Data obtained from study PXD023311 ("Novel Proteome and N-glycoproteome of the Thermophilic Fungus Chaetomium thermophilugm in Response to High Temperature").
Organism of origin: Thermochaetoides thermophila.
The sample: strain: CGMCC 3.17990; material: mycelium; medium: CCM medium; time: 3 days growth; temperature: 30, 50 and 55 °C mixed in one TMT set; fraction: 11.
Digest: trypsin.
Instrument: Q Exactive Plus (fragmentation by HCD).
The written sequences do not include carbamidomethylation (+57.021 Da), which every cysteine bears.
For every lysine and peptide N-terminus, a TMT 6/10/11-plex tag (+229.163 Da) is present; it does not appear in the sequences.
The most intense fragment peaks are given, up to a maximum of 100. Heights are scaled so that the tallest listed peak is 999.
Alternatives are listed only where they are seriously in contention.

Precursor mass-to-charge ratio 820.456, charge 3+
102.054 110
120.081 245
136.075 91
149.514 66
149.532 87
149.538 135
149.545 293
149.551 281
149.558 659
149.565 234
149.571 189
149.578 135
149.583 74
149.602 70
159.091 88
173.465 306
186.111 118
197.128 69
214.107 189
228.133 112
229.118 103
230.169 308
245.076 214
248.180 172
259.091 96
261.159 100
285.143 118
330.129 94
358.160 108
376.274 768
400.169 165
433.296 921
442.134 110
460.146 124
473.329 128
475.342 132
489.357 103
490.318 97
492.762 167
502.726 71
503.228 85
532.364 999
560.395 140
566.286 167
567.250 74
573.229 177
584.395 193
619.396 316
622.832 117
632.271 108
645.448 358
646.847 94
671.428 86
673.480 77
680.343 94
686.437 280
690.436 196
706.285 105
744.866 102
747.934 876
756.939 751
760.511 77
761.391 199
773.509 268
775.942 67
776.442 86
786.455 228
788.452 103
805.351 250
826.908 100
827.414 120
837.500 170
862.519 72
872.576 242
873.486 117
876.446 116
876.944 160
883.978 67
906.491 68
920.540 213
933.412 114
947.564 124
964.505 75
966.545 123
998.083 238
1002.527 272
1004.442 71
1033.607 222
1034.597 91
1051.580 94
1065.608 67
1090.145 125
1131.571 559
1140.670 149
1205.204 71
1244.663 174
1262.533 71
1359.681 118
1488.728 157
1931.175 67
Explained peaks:
y1 +K 376.274
y2 +G 433.296
y3 +V 532.364
y4 +L 645.448
y5 +Q 773.509
y6 +V 872.576
y17^2 1051.580
b3 +QLL 584.395
b4 +S 671.428
b5 +D 786.455
b6 +S 873.486
b7 +E 1002.527
b8 +E 1131.571
b9 +L 1244.663
b10 +D 1359.681
b11 +Q(deam) 1488.728
int(ELD) 358.160
imm. E 102.054
cleaved tag 230.169
Shortlist:
1. QLLSDSEELDQ(deam)VVQLVGK: 0.99
PTMs: deamidation on Q11
Intensity explained: 32%
Bonds covered: 16 of 17
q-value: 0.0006
From protein: V-type proton ATPase catalytic subunit A (CTHT_0027860, G0S792)
Precursor neutral mass: 2458.346 Da
Residues the ladder does not order: none